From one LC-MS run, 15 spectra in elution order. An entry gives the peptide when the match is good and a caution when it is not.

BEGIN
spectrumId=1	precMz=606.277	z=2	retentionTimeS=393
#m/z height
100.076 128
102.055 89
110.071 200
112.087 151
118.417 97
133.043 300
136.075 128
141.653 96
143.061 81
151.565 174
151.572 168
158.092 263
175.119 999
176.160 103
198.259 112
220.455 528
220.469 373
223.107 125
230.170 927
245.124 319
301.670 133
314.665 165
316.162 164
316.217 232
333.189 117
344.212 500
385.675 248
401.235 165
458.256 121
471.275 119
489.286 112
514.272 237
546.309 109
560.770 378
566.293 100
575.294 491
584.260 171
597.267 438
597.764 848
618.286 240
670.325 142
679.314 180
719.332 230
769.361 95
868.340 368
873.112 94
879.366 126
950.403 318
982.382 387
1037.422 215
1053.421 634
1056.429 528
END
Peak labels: 175.119 (y1) | 333.189 (y3) | 868.340 (y8) | 344.212 (b1) | 401.235 (b2) | 458.256 (b3) | 618.286 (b4) | 719.332 (b5) | 879.366 (b6) | 950.403 (b7) | 158.092 (y1-NH3) | 245.124 (y2-NH3) | 316.162 (y3-NH3) | 316.217 (a1) | 597.267 (precursor-H2O^2+) | 597.764 (precursor-NH3^2+) | 112.087 (R-NH3 immonium) | 133.043 (C(cam) immonium) | 230.170 (intact tag)
Leading candidate: [TMT6plex]-NGGC[Carbamidomethyl]TC[Carbamidomethyl]ASR
Assignment confidence: firm, 99%

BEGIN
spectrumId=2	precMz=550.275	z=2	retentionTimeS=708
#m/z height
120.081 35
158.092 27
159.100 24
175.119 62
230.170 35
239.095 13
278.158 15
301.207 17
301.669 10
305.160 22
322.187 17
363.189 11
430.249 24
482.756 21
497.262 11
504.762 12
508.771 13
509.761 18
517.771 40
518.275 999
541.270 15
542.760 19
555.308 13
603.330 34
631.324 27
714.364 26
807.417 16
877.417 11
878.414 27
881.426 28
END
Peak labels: 175.119 (y1) | 322.187 (y2) | 301.207 (b1) | 430.249 (b2) | 631.324 (b4) | 158.092 (y1-NH3) | 305.160 (y2-NH3) | 714.364 (b5-CH4SO) | 603.330 (a4) | 518.275 (precursor-CH4SO^2+) | 541.270 (precursor-H2O^2+) | 120.081 (F immonium) | 230.170 (intact tag)
Leading candidate: [TMT6plex]-AESNM[Oxidation]FR
Assignment confidence: good, 90%

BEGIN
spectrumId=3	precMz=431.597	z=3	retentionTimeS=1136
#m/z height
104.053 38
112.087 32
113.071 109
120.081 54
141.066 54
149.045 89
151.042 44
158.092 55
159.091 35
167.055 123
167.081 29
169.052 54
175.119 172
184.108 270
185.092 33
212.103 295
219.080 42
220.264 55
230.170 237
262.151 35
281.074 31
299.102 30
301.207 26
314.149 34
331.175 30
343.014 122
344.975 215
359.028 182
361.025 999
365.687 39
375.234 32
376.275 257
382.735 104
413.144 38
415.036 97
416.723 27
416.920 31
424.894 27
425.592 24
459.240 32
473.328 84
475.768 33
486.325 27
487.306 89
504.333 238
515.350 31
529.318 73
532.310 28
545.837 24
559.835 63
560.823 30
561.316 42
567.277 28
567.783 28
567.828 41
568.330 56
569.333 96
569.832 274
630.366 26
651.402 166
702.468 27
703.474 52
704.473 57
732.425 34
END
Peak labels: 175.119 (y1) | 382.735 (y4^2+) | 475.768 (y6^2+) | 529.318 (b3) | 630.366 (b4) | 559.835 (b6^2+) | 158.092 (y1-NH3) | 515.350 (y2-NH3) | 425.592 (precursor-H2O^3+) | 104.053 (M immonium) | 112.087 (R-NH3 immonium) | 230.170 (intact tag)
Leading candidate: [TMT6plex]-LGETMK[TMT6plex]R
Assignment confidence: good, 90%

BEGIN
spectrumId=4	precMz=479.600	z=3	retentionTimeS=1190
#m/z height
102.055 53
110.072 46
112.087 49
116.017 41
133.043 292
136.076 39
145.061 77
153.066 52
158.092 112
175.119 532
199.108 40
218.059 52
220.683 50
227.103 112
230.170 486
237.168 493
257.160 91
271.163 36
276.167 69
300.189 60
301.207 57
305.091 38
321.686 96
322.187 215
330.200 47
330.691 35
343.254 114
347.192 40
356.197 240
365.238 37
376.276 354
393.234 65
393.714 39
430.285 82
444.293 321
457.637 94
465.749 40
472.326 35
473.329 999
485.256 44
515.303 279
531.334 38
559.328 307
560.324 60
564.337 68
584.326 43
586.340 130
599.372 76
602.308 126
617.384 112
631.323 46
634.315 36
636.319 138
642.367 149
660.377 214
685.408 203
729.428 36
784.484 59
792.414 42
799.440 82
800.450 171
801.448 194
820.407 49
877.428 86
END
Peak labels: 376.276 (y1) | 473.329 (y2) | 237.168 (y2^2+) | 617.384 (y4) | 343.254 (b1) | 430.285 (b2) | 559.328 (b3) | 660.377 (b4) | 820.407 (b5) | 877.428 (b6) | 599.372 (y4-H2O) | 300.189 (y4-H2O^2+) | 642.367 (b4-H2O) | 531.334 (a3) | 792.414 (a5) | 305.091 (int(C[Carbamidomethyl]GS)) | 102.055 (E immonium) | 133.043 (C(cam) immonium) | 230.170 (intact tag)
Leading candidate: [TMT6plex]-LSETC[Carbamidomethyl]GSPK[TMT6plex]
Assignment confidence: firm, 99%

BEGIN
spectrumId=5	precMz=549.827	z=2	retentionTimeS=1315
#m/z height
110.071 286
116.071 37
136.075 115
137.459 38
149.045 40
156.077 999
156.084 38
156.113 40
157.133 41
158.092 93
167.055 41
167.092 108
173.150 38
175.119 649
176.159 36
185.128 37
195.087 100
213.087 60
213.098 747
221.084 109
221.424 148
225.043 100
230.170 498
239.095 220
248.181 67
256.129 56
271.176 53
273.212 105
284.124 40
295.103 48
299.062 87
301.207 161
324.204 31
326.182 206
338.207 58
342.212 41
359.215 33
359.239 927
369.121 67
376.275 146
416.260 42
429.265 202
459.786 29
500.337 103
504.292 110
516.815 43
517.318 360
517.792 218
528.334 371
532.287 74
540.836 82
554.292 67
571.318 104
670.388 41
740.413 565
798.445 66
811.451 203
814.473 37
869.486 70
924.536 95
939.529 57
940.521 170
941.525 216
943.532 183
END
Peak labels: 175.119 (y1) | 359.239 (y3) | 571.318 (y5) | 670.388 (y6) | 798.445 (y7) | 301.207 (b1) | 429.265 (b2) | 528.334 (b3) | 740.413 (b5) | 811.451 (b6) | 924.536 (b7) | 158.092 (y1-NH3) | 271.176 (y2-NH3) | 342.212 (y3-NH3) | 554.292 (y5-NH3) | 273.212 (a1) | 500.337 (a3) | 284.124 (int(PDA)) | 230.170 (intact tag)
Leading candidate: [TMT6plex]-AQVPDAIR
Assignment confidence: firm, 99%

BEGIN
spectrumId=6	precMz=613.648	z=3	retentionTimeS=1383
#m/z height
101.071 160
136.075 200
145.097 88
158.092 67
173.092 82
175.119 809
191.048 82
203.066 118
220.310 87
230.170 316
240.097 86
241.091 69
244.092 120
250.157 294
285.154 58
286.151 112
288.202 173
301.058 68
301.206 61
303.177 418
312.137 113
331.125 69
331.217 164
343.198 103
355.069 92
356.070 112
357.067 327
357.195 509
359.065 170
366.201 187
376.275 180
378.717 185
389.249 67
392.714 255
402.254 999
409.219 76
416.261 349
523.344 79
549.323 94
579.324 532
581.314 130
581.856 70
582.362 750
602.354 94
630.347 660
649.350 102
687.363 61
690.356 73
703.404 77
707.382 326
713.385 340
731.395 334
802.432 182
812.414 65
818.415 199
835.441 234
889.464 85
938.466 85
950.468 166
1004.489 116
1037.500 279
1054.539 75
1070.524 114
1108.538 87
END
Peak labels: 175.119 (y1) | 303.177 (y2) | 416.261 (y3) | 579.324 (y4) | 707.382 (y5) | 835.441 (y6) | 950.468 (y7) | 1037.500 (y8) | 1108.538 (y9) | 331.217 (b1) | 402.254 (b2) | 630.347 (b4) | 731.395 (b5) | 802.432 (b6) | 889.464 (b7) | 1004.489 (b8) | 158.092 (y1-NH3) | 286.151 (y2-NH3) | 690.356 (y5-NH3) | 818.415 (y6-NH3) | 713.385 (b5-H2O) | 602.354 (a4) | 703.404 (a5) | 145.097 (int(TA-CO)) | 173.092 (int(TA)) | 203.066 (int(SD)) | 244.092 (int(DQ)) | 331.125 (int(SDQ)) | 101.071 (Q immonium) | 136.075 (Y immonium) | 230.170 (intact tag)
Leading candidate: [TMT6plex]-TAPMTASDQQYIQR
Assignment confidence: firm, 99%

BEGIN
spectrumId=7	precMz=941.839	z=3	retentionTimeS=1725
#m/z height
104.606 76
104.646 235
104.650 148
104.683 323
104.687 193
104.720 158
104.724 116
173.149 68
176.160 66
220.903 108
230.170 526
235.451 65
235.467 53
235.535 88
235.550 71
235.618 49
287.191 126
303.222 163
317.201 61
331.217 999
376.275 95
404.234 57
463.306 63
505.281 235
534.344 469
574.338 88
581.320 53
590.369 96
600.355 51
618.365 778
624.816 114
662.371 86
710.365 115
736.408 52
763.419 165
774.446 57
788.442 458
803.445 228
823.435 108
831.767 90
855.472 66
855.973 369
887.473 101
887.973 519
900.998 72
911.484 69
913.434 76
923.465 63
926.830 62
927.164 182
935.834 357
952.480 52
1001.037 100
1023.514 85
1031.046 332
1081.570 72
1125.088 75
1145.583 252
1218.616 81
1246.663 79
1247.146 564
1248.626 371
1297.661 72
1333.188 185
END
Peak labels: 376.275 (y1) | 463.306 (y2) | 534.344 (y3) | 736.408 (y5) | 823.435 (y6) | 952.480 (y7) | 1023.514 (y8) | 1248.626 (y11) | 624.816 (y11^2+) | 803.445 (y12^2+) | 911.484 (y14^2+) | 1031.046 (y17^2+) | 1081.570 (y18^2+) | 1125.088 (y19^2+) | 1247.146 (y21^2+) | 831.767 (y21^3+) | 331.217 (b1) | 662.371 (b4) | 763.419 (b5) | 1218.616 (b10) | 788.442 (b11^2+) | 900.998 (b14^2+) | 1001.037 (b16^2+) | 1145.583 (b19^2+) | 303.222 (a1) | 935.834 (precursor-H2O^3+) | 574.338 (int(SEK[TMT6plex])) | 230.170 (intact tag)
Leading candidate: [TMT6plex]-TPFSTPAASEK[TMT6plex]PGAAESSDASK[TMT6plex]
Assignment confidence: firm, 99%

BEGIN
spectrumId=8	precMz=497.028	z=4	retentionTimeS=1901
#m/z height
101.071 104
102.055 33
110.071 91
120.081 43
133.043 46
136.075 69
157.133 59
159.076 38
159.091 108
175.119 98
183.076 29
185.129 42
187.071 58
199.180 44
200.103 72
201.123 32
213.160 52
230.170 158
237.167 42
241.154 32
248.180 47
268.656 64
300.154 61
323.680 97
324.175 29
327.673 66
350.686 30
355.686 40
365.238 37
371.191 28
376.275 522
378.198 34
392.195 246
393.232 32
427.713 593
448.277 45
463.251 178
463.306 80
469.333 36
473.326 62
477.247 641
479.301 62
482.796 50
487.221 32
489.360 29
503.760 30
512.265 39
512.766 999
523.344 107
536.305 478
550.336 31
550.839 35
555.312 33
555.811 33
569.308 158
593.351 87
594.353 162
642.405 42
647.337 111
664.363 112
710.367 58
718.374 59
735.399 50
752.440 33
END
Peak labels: 376.275 (y1) | 536.305 (y2) | 268.656 (y2^2+) | 664.363 (y3) | 735.399 (y4) | 327.673 (b4^2+) | 392.195 (b5^2+) | 427.713 (b6^2+) | 477.247 (b7^2+) | 512.766 (b8^2+) | 569.308 (b9^2+) | 647.337 (y3-NH3) | 324.175 (y3-NH3^2+) | 718.374 (y4-NH3) | 593.351 (y9-NH3^2+) | 503.760 (b8-H2O^2+) | 157.133 (int(AL-CO)) | 185.129 (int(AL)) | 200.103 (int(AQ)) | 300.154 (int(EAV)) | 371.191 (int(EAVA)) | 101.071 (Q immonium) | 102.055 (E immonium) | 110.071 (H immonium) | 133.043 (C(cam) immonium) | 230.170 (intact tag)
Leading candidate: [TMT6plex]-ATDHEAVALIAQC[Carbamidomethyl]K[TMT6plex]
Assignment confidence: firm, 99%

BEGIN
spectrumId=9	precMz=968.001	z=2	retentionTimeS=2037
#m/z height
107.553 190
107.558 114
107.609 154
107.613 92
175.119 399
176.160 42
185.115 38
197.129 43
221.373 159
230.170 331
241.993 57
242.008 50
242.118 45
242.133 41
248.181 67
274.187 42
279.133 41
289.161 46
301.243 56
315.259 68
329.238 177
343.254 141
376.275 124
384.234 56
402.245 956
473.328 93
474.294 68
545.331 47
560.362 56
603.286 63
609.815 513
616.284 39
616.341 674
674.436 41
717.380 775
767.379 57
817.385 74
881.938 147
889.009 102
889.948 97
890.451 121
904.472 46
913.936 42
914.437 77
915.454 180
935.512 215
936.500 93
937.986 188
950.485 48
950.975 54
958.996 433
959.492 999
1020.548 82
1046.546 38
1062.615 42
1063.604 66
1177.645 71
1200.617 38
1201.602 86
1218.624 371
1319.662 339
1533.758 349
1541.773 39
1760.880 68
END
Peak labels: 175.119 (y1) | 274.187 (y2) | 402.245 (y3) | 616.341 (y5) | 915.454 (y8) | 1218.624 (y10) | 609.815 (y10^2+) | 343.254 (b1) | 474.294 (b2) | 545.331 (b3) | 717.380 (b5) | 1020.548 (b7) | 1319.662 (b10) | 1533.758 (b12) | 767.379 (b12^2+) | 1760.880 (b14) | 384.234 (y3-H2O) | 1200.617 (y10-H2O) | 1201.602 (y10-NH3) | 315.259 (a1) | 958.996 (precursor-H2O^2+) | 959.492 (precursor-NH3^2+) | 230.170 (intact tag)
Leading candidate: [TMT6plex]-IMAGDFRPSDVDQVR
Assignment confidence: firm, 99%

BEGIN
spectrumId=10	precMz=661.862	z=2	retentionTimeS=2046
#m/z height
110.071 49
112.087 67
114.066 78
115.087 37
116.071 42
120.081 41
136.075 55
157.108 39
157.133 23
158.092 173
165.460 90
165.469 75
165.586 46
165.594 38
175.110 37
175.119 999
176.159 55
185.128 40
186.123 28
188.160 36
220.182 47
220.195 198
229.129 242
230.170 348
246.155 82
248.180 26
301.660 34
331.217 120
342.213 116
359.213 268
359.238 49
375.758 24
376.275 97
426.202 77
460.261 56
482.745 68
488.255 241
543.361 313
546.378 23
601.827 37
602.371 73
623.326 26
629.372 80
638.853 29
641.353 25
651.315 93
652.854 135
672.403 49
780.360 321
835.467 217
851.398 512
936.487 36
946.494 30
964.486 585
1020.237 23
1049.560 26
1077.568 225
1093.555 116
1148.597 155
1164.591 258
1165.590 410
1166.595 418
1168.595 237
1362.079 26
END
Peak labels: 175.119 (y1) | 246.155 (y2) | 359.238 (y3) | 543.361 (y5) | 672.403 (y6) | 835.467 (y7) | 359.213 (b1) | 488.255 (b2) | 651.315 (b3) | 780.360 (b4) | 851.398 (b5) | 964.486 (b6) | 1077.568 (b7) | 1148.597 (b8) | 157.108 (y1-H2O) | 158.092 (y1-NH3) | 229.129 (y2-NH3) | 342.213 (y3-NH3) | 946.494 (y8-H2O) | 331.217 (a1) | 460.261 (a2) | 623.326 (a3) | 936.487 (a6) | 652.854 (precursor-H2O^2+) | 157.133 (int(AL-CO)) | 185.128 (int(AL)) | 112.087 (R-NH3 immonium) | 136.075 (Y immonium) | 230.170 (intact tag)
Leading candidate: [TMT6plex]-EEYEALLAR
Assignment confidence: firm, 99%

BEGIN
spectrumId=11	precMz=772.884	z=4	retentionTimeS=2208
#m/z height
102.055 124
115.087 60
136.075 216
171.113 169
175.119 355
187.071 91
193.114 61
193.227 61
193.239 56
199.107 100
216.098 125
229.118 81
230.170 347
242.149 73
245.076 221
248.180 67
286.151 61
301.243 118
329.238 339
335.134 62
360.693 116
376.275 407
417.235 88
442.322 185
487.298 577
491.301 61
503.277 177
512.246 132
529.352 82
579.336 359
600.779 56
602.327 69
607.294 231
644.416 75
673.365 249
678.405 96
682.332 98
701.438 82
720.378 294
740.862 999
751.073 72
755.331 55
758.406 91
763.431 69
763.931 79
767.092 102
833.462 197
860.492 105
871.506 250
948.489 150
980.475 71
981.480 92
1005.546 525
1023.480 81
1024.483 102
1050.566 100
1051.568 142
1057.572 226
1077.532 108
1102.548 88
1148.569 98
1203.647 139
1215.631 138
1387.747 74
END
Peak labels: 175.119 (y1) | 579.336 (y5) | 678.405 (y6) | 1005.546 (y9) | 503.277 (y9^2+) | 1203.647 (y11) | 602.327 (y11^2+) | 607.294 (b3) | 720.378 (b4) | 833.462 (b5) | 948.489 (b6) | 1077.532 (b7) | 1148.569 (b8) | 335.134 (int(YGN)) | 102.055 (E immonium) | 136.075 (Y immonium) | 230.170 (intact tag)
Leading candidate: [TMT6plex]-TM[Oxidation]ELLDEANTSTYGNPTPTEVPLGHR
Assignment confidence: good, 90%

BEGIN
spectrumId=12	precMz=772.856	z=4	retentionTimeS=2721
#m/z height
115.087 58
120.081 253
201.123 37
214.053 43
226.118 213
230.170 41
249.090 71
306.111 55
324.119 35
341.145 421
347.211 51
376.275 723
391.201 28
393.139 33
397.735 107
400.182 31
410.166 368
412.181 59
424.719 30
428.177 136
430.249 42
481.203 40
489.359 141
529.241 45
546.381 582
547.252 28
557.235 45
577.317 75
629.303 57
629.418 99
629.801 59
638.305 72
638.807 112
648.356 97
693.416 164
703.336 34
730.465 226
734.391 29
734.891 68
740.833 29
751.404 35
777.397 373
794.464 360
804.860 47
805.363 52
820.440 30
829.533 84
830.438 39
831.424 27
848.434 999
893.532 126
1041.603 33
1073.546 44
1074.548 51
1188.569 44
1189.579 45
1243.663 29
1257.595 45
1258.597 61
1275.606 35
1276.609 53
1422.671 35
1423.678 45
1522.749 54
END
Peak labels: 740.833 (b11^2+) | 804.860 (b13^2+) | 120.081 (F immonium) | 230.170 (intact tag) | 805.363 (b13^2+ M+1)
Leading candidate: [TMT6plex]-HNNPC[Carbamidomethyl]GAAWNEAGVATALQNAFDC[Carbamidomethyl]DR
Assignment confidence: tentative, 60%
Could also be: none of these (tentative, 40%)
Likely co-fragmented peptide: [TMT6plex]-EAFAEAPQDSFVTM[Oxidation]GIK[TMT6plex], 3+, precursor 772.41. Ions: 376.275 (y1) | 430.249 (b2) | 489.359 (y2) | 546.381 (y3) | 577.317 (b3) | 648.356 (b4) | 693.416 (y4) | 777.397 (b5) | 794.464 (y5) | 848.434 (b6) | 893.532 (y6) | 1073.546 (b8) | 1188.569 (b9) | 1275.606 (b10) | 1422.671 (b11)

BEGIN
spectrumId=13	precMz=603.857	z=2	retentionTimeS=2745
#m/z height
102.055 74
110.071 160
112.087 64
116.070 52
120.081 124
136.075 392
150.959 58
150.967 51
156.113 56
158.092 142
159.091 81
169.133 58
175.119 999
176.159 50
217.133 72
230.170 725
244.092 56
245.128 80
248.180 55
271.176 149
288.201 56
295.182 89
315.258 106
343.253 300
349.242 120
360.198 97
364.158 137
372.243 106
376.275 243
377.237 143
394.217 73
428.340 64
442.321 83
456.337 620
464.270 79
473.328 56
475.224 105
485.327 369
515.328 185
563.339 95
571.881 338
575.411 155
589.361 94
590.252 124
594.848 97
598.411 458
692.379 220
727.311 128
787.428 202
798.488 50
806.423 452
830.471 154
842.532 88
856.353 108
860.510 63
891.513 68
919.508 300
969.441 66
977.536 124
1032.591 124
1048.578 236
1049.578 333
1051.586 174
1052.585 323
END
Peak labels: 175.119 (y1) | 288.201 (y2) | 515.328 (y4) | 830.471 (y7) | 377.237 (b1) | 464.270 (b2) | 563.339 (b3) | 692.379 (b4) | 806.423 (b5) | 919.508 (b6) | 1032.591 (b7) | 158.092 (y1-NH3) | 271.176 (y2-NH3) | 349.242 (a1) | 891.513 (a6) | 594.848 (precursor-H2O^2+) | 102.055 (E immonium) | 112.087 (R-NH3 immonium) | 120.081 (F immonium) | 230.170 (intact tag)
Leading candidate: [TMT6plex]-FSVENILR
Assignment confidence: firm, 99%

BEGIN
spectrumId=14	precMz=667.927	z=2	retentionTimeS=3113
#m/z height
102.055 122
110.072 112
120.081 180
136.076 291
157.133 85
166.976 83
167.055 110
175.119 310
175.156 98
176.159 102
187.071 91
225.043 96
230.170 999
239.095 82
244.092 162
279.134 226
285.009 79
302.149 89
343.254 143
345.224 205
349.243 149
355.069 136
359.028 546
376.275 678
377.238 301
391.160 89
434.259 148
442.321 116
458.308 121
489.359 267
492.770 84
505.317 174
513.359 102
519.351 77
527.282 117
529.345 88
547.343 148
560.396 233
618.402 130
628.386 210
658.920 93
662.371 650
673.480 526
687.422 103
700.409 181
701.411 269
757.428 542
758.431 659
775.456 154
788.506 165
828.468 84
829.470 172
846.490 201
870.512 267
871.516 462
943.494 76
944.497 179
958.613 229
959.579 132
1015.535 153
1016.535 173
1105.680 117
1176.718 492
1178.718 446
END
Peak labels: 376.275 (y1) | 489.359 (y2) | 560.396 (y3) | 673.480 (y4) | 788.506 (y5) | 958.613 (y7) | 377.238 (b1) | 434.259 (b2) | 547.343 (b3) | 662.371 (b4) | 775.456 (b5) | 846.490 (b6) | 959.579 (b7) | 349.243 (a1) | 519.351 (a3) | 658.920 (precursor-H2O^2+) | 120.081 (F immonium) | 230.170 (intact tag)
Leading candidate: [TMT6plex]-FGLDLALK[TMT6plex]
Assignment confidence: firm, 99%
Likely co-fragmented peptide: [TMT6plex]-LVADELLADQGNALGIR, 3+, precursor 666.38. Ions: 175.119 (y1) | 345.224 (y3) | 442.321 (b2) | 458.308 (y4) | 513.359 (b3) | 529.345 (y5) | 628.386 (b4) | 700.409 (y7) | 757.428 (b5) | 828.468 (y8) | 870.512 (b6) | 943.494 (y9)

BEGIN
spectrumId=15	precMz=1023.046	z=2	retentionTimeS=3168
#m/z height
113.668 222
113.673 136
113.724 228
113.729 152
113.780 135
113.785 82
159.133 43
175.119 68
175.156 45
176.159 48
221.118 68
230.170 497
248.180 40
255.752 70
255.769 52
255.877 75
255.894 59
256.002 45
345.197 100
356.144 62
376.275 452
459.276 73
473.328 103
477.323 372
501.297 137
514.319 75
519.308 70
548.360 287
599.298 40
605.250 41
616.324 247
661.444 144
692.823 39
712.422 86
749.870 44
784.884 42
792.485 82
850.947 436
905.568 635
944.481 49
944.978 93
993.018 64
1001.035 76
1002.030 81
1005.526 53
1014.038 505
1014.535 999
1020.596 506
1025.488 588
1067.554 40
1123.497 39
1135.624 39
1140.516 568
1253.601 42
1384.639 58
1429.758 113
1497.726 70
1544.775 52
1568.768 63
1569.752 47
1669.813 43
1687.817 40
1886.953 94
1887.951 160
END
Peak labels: 376.275 (y1) | 477.323 (y2) | 548.360 (y3) | 661.444 (y4) | 792.485 (y5) | 905.568 (y6) | 1020.596 (y7) | 1135.624 (y8) | 1429.758 (y10) | 1544.775 (y11) | 850.947 (y12^2+) | 345.197 (b1) | 501.297 (b2) | 616.324 (b3) | 1025.488 (b6) | 1140.516 (b7) | 1253.601 (b8) | 1384.639 (b9) | 692.823 (b9^2+) | 1497.726 (b10) | 1568.768 (b11) | 784.884 (b11^2+) | 1669.813 (b12) | 599.298 (b3-NH3) | 1123.497 (b7-NH3) | 1014.038 (precursor-H2O^2+) | 1014.535 (precursor-NH3^2+) | 230.170 (intact tag)
Leading candidate: [TMT6plex]-DRDFFDDLMLATK[TMT6plex]
Assignment confidence: firm, 99%

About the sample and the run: The biological material was derived from Oceanidesulfovibrio marinus. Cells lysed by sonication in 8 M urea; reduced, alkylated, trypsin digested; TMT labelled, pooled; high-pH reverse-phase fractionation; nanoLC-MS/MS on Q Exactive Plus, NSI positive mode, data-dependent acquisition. Sample conditions: run type: fraction series; strain: CS1; material: cells. Protease used: trypsin. Instrument used: Q Exactive Plus. Fragmentation used: HCD.